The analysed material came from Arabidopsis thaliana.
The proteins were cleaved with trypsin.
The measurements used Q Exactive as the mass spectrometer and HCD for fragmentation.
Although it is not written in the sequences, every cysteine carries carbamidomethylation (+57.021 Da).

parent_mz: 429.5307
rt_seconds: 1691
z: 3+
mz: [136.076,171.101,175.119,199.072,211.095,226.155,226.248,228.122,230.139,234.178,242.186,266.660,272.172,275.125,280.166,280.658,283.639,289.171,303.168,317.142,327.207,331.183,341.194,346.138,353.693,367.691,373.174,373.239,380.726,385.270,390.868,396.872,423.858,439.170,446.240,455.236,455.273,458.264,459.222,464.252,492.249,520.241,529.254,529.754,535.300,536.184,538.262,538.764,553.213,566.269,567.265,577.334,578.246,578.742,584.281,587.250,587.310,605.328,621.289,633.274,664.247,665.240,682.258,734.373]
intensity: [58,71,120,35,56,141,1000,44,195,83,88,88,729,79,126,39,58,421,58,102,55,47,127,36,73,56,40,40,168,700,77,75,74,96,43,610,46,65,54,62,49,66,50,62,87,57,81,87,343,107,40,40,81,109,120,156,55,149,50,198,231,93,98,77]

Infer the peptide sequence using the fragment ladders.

The precursor appears at m/z 429.5307 with charge 3+; its neutral mass is 1285.570 Da.

The y ladder begins at 19.018 (water plus a proton) and is read from the C-terminus:
y1 175.119: +156.101 = R
y2 272.172: +97.053 = P
y3 439.170: +166.998 = S(+79.97)
y4 553.213: +114.043 = N
y5 682.258: +129.045 = E
End of the y ladder to MH+: 604.32 = an unresolved gap

b ladder, starting at 1.007 for a proton, read from the N-terminus:
b2 242.186: +241.179 = a gap that may be K + L/I (this step gives no order)
b4 458.264: +216.078 = a gap that may be D + T, or E + S (this step gives no order)
b5 605.328: +147.064 = F
b6 734.373: +129.045 = E

Sequence with mass gaps: [241.179 Da][216.078 Da]FENS(ph)PR.

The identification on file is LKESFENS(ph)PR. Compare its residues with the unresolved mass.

Gap 241.179 -> LK (241.179)
Gap 216.078 -> ES (216.075)
Whole peptide: calculated 1285.570 Da, measured 1285.570.

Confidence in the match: near certain
Interpreted peaks:
171.101 → y3-H3PO4^2
175.119 → y1
228.122 → y4-H3PO4^2
242.186 → b2
272.172 → y2
303.168 → b5^2
341.194 → y3-H3PO4
367.691 → b6^2
396.872 → precursor-H3PO4^3
423.858 → precursor-NH3^3
439.170 → y3
455.236 → y4-H3PO4
458.264 → b4
459.222 → b8-H3PO4^2
492.249 → int(KESF)
536.184 → y4-NH3
538.262 → y9-H3PO4^2
538.764 → y9-H3PO4^2 13C
553.213 → y4
577.334 → a5
578.246 → y9-H2O^2
578.742 → y9-NH3^2
584.281 → y5-H3PO4
587.250 → y9^2
605.328 → b5
664.247 → y5-H2O
682.258 → y5
734.373 → b6